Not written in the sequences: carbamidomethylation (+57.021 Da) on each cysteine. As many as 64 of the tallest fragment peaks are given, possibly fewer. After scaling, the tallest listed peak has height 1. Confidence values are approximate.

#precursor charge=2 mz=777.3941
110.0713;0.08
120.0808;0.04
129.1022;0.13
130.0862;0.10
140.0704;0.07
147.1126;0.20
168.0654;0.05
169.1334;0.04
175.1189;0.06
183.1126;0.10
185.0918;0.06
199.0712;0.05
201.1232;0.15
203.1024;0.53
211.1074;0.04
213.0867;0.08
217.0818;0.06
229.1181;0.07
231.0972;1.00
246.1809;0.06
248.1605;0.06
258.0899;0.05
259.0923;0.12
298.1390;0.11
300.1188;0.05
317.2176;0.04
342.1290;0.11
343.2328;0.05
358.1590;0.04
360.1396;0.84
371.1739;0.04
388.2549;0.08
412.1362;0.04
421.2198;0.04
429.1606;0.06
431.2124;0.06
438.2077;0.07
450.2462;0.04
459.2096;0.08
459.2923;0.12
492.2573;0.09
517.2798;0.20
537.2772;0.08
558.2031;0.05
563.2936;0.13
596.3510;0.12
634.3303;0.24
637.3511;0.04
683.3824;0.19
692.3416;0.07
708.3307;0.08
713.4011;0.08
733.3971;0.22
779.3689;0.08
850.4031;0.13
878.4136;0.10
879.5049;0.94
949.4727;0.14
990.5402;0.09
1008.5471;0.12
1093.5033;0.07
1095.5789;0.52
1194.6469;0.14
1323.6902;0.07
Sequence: TEEVSEPVSHAAAVK
Estimated probability: 99%
Calculated mass: 1552.7733 Da | Precursor mass error: +0.2 ppm | Intensity explained: 72% | Precursor neutral mass: 1552.774 Da | Order not fixed by the main ion series: T1-E2, P7-V8
Ions assigned:
147.1126: y1
246.1809: y2
317.2176: y3
388.2549: y4
459.2923: y5
596.3510: y6
683.3824: y7
879.5049: y9
1008.5471: y10
1095.5789: y11
1194.6469: y12
1323.6902: y13
231.0972: b2
360.1396: b3
459.2096: b4
129.1022: y1-H2O
130.0862: y1-NH3
990.5402: y10-H2O
213.0867: b2-H2O
342.1290: b3-H2O
203.1024: a2
431.2124: a4
199.0712: int. SE-H2O
201.1232: int. EV-CO
211.1074: int. EV-H2O
217.0818: int. SE
229.1181: int. EV
259.0923: int. EE
358.1590: int. EEV
421.2198: int. PVSH
492.2573: int. PVSHA
563.2936: int. PVSHAA
110.0713: immonium H

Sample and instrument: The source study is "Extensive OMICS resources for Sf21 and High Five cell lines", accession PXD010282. Species in the dataset: Spodoptera frugiperda and Trichoplusia ni. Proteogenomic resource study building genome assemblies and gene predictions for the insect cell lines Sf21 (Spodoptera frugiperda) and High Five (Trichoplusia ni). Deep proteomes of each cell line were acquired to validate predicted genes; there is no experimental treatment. Experimental condition: strain: Sf21; material: cells; extract: tryptic peptides, high pH reversed-phase prefractionated; method: MaxQuant Andromeda peak list, HCD FTMS. Cleavage enzyme: trypsin. These are deconvoluted peaks, so an ion of higher charge, the precursor included, can appear at its 1+ m/z.